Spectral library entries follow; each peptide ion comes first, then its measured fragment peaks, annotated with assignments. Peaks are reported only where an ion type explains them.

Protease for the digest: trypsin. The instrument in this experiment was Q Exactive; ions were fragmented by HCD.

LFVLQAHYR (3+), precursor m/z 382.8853
84.045 5 immonium Q-NH3
86.097 100 immonium L/I
101.071 5 immonium Q
110.072 9 immonium H
112.087 2 immonium R-NH3
120.081 50 immonium F
136.076 5 immonium Y
158.092 2 y1-NH3
175.119 13 y1
185.165 14 VL-CO internal
213.159 5 VL internal
219.149 16 FV-CO internal
233.165 20 a2
242.150 3 LQ internal
247.144 6 FV internal
261.160 6 b2
329.159 6 y5-NH3++
337.672 3 y5++
338.180 4 y2
341.221 3 VLQ internal
394.214 10 y6++
443.749 4 y7++
475.241 5 y3
517.284 2 y8++
546.279 14 y4
657.314 2 y5-NH3
674.337 15 y5
787.419 12 y6
Confidence: 0.99

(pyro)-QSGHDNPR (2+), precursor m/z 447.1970
70.066 21 immonium P
84.045 3 a1
101.071 10 immonium Q
110.072 59 immonium H
112.087 15 immonium R-NH3
158.092 10 y1-NH3
167.091 13 GH-CO internal
171.075 5 a2
175.119 51 y1
195.086 11 GH internal
199.070 6 b2
253.091 3 HD internal
255.145 21 y2-NH3
272.172 83 y2
319.654 75 y5++
348.165 33 y6++
365.157 80 a4
369.185 11 y3-NH3
386.214 71 y3
391.677 5 y7++
393.151 39 b4
438.191 47 parent-H2O++
438.686 25 parent-NH3++
501.241 100 y4
508.177 51 b5
594.224 5 a6
605.196 3 b6-NH3
622.221 34 b6
638.296 3 y5
Confidence: 0.99

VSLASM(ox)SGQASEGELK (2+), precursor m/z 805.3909
129.102 40 y1-H2O
130.085 23 y1-NH3
147.113 32 y1
159.077 7 AS internal
159.113 6 a2
173.127 6 SL-CO internal
187.107 29 b2
200.103 10 QA internal
201.122 18 SL internal
235.073 9 SM(ox) internal
260.195 24 y2
272.160 26 SLA internal
282.182 86 b3-H2O
300.191 42 b3
343.232 9 a4
371.226 20 b4
403.149 7 SEGE internal
440.248 9 b5-H2O
446.261 32 y4
575.297 22 y5
587.295 9 b6-H2O
588.282 8 y12-CH4SO++
611.773 8 y12-NH3++
620.277 35 y12++
646.784 9 y13-H2O++
655.795 6 y13++
662.335 45 y6
703.338 7 y14-H2O++
712.331 27 y14++
716.344 6 y7-NH3
733.373 49 y7
755.842 6 y15++
796.881 10 parent-NH3++
861.419 18 y8
918.455 64 y9
987.469 6 y10-H2O
1005.486 100 y10
1152.520 33 y11
1175.544 26 y12-CH4SO
1221.542 6 b13
1239.555 98 y12
1310.592 39 y13
Confidence: 0.99

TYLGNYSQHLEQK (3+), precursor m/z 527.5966
110.072 13 immonium H
129.102 38 y1-H2O
130.086 22 y1-NH3
136.076 48 immonium Y
147.113 21 y1
237.123 100 a2
257.161 7 y2-H2O
258.143 7 y2-NH3
265.118 21 b2
275.171 10 y2
371.191 5 LEQ internal
386.207 5 y3-H2O
516.760 5 y8++
602.290 19 y10++
654.362 9 y5
658.832 18 y11++
869.447 12 y7
1032.510 6 y8
Confidence: 0.99